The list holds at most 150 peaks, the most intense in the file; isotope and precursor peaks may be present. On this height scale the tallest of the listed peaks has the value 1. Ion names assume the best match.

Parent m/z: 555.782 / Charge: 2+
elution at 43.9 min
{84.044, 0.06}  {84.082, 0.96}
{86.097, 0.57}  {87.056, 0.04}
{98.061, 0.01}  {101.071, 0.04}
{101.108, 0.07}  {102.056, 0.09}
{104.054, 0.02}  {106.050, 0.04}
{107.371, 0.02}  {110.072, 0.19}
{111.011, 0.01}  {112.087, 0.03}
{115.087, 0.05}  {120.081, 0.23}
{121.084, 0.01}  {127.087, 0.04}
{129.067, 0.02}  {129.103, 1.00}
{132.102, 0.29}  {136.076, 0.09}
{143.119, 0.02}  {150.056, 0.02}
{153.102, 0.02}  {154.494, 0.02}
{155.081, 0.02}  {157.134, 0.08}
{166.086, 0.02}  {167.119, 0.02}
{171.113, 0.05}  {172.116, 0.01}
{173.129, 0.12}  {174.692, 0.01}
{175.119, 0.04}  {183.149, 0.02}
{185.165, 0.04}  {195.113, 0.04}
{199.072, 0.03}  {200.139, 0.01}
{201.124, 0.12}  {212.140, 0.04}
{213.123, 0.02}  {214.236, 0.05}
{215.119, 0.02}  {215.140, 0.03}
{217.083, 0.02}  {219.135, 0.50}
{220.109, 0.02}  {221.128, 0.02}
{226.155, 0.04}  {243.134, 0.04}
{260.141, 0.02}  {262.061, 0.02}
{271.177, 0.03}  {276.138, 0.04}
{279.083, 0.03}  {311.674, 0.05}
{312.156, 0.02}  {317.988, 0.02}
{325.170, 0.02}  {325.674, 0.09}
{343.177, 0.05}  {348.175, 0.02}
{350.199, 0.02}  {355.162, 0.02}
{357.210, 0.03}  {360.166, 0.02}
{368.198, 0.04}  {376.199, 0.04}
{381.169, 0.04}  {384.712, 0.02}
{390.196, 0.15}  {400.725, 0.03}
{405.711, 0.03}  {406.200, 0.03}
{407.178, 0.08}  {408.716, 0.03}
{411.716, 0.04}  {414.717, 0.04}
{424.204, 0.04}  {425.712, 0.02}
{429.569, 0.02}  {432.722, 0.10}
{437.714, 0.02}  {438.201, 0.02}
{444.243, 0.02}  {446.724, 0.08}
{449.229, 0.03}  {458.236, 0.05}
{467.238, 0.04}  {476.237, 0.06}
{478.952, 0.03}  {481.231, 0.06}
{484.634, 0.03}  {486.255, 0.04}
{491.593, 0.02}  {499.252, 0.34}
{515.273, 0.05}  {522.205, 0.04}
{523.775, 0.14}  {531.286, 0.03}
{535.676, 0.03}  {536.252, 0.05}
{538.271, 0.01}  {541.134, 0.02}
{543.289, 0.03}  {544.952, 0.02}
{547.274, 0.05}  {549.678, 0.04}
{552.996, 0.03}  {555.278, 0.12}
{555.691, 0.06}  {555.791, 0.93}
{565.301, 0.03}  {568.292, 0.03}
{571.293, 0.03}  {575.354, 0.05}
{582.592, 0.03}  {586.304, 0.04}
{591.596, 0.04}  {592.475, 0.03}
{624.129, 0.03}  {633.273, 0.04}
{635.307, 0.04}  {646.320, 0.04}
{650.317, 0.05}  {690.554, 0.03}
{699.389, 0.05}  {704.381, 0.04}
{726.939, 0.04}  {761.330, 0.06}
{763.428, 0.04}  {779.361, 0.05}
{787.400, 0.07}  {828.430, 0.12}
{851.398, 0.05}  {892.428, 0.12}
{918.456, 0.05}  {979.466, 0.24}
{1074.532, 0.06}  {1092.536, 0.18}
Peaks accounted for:
| m/z | ion |
|---|---|
| 132.102 | y1 |
| 219.135 | y2 |
| 348.175 | y3 |
| 704.381 | y6 |
| 276.138 | b2 |
| 407.178 | b3 |
| 892.428 | b7 |
| 446.724 | b7^2 |
| 979.466 | b8 |
| 201.124 | y2-H2O |
| 918.456 | y8-CH4SO |
| 212.140 | b2-CH4SO |
| 586.304 | b5-CH4SO |
| 633.273 | b5-NH3 |
| 699.389 | b6-CH4SO |
| 828.430 | b7-CH4SO |
| 437.714 | b7-H2O^2 |
| 438.201 | b7-NH3^2 |
| 481.231 | b8-H2O^2 |
| 101.108 | a1 |
| 547.274 | precursor-NH3^2 |
| 486.255 | internal KDLE |
| 522.205 | internal M(ox)MKD |
| 84.044 | immonium E-H2O |
| 84.082 | immonium K-NH3 |
| 86.097 | immonium L/I |
| 102.056 | immonium E |
| 104.054 | immonium M |
Sequence: KM(ox)MKDLESL
Confidence in the match: likely
Also possible: KMM(ox)KDLESL (long shot)
The peaks do not settle the modification site.
Measured neutral mass: 1109.549 Da

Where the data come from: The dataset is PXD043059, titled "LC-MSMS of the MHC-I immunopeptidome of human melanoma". The biological material was derived from Homo sapiens. Experimental condition: extract: MHC class I immunoprecipitated peptides. The samples were not digested with a protease. Run on orbitrap.